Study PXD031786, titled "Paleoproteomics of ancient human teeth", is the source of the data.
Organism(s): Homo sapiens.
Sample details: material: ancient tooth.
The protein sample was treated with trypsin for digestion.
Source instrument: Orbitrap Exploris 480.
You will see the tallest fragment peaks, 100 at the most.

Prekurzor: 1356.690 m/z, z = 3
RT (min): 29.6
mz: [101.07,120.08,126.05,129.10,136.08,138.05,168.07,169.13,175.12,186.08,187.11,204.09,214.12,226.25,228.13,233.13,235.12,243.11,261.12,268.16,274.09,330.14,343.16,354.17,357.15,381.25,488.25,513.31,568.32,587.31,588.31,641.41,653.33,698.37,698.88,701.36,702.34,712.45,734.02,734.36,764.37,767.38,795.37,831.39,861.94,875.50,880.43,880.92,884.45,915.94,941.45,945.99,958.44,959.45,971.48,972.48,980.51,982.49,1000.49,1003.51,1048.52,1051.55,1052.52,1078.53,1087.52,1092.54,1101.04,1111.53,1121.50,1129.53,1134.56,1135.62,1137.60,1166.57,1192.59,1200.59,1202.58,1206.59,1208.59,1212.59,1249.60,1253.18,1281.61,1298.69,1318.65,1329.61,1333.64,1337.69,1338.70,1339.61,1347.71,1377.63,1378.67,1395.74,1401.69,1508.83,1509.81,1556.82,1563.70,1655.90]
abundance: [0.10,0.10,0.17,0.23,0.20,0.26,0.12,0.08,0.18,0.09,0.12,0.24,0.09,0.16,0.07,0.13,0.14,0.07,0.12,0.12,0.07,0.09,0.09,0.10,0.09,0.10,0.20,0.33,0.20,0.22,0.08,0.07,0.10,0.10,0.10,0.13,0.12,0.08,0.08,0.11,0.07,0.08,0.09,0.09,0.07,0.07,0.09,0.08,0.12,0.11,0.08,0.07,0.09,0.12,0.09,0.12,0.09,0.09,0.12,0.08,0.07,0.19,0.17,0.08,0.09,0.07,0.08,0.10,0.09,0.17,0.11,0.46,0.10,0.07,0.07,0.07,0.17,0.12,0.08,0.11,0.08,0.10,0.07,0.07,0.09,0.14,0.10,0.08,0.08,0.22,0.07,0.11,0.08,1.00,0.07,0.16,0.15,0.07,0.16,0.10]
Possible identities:
* YPSYGLNYYQQK(+58.01)PVALINNQFLPYPYYAKPAAVR, probability 0.70
* other, probability 0.30
Peaks accounted for: 101.07 [immonium Q] | 120.08 [immonium F] | 136.08 [immonium Y] | 175.12 [y1] | 233.13 [a2] | 243.11 [b2-H2O] | 261.12 [b2] | 268.16 [PVA internal] | 330.14 [b3-H2O] | 357.15 [NNQ internal] | 381.25 [PVAL internal] | 513.31 [y5] | 568.32 [y10²⁺] | 641.41 [y6] | 698.37 [y12²⁺] | 698.88 [y12²⁺ M+1] | 712.45 [y7] | 767.38 [a7] | 795.37 [b7] | 875.50 [y8] | 880.43 [b14²⁺] | 915.94 [b15²⁺] | 958.44 [b8] | 972.48 [b16²⁺] | 1121.50 [b9] | 1134.56 [b19-NH3²⁺] | 1135.62 [y10] | 1253.18 [y22²⁺] | 1298.69 [y11] | 1377.63 [b11] | 1395.74 [y12] | 1508.83 [y13] | 1563.70 [b12] | 1655.90 [y14]